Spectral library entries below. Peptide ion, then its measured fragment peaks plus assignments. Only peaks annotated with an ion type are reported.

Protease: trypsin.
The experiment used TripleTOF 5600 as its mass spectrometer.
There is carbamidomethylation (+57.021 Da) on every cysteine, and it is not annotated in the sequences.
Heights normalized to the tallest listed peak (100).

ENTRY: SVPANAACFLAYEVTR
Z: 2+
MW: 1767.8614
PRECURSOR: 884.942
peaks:
(354.172,31) [int PANA]
(451.223,25) [b5-H2O]
(492.220,19) [int ACFL]
(504.271,19) [y4]
(667.339,47) [y5]
(738.367,56) [y6]
(791.886,53) [y14++]
(851.450,50) [y7]
(876.432,28) [parent-NH3++]
(998.535,58) [y8]
(1158.545,94) [y9]
(1229.599,100) [y10]
(1300.622,58) [y11]
(1414.699,56) [y12]
(1485.702,19) [y13]
//
Assignment confidence: secure